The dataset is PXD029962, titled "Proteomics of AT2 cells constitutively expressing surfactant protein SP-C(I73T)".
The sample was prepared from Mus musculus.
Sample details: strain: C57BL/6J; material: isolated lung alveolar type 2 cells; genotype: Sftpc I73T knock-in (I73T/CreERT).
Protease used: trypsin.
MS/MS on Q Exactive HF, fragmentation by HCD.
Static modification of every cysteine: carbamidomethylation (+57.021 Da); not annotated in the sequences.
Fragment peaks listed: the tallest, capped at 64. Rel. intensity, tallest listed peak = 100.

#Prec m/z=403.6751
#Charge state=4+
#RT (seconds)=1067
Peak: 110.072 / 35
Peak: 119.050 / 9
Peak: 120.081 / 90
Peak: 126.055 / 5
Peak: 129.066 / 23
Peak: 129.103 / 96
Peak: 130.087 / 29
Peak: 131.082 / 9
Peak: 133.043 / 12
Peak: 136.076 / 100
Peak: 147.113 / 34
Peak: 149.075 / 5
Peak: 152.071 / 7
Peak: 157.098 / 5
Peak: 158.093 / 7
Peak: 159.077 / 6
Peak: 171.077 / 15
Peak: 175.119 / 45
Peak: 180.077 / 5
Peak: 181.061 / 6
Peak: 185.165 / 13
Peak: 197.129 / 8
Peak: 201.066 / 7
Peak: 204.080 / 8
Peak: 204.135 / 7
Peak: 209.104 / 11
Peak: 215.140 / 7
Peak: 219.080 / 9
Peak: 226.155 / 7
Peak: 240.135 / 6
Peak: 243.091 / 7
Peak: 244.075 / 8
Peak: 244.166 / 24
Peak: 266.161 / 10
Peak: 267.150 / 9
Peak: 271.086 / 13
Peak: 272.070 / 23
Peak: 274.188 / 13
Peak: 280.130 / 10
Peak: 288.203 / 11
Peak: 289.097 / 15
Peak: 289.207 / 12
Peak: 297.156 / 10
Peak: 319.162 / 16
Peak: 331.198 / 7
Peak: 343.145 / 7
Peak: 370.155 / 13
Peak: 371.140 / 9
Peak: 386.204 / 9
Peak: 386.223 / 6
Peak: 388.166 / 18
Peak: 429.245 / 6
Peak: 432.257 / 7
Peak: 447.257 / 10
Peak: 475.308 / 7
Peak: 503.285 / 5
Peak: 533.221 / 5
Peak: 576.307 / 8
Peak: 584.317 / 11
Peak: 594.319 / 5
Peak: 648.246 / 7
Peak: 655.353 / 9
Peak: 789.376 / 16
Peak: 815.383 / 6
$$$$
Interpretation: QCVYDMCAHKGDK
Certainty: almost certain
Could also be: none
Modified residues: only the fixed ones | Calculated mass: 1610.6640 Da | Error: +4.5 ppm | Intensity explained: 48% | Backbone bonds with an ion: 8 of 12 | Protein match: Mucin-2 (Fcgbp, E9Q9C6) | Position in protein: 2253-2265 | Organism: Mus musculus | Precursor neutral mass: 1610.671 Da | Order taken from the database: Q1-C2, Y4-M6, G11-D12
Fragment annotation: imm. Y at 136.076 | y1-H2O at 129.103 | imm. H at 110.072 | y1 at 147.113 | y1-NH3 at 130.087 | b2-NH3 at 272.070 | b3 at 388.166 | y3 at 319.162 | b2 at 289.097 | b3-H2O at 370.155 | b2-H2O at 271.086 | imm. C(cam) at 133.043 | y5 at 584.317 | y4 at 447.257 | y6 at 655.353 | b3-NH3 at 371.140 | b5-H2O at 648.246 | y4-H2O at 429.245 | y7 at 815.383 | b4-H2O at 533.221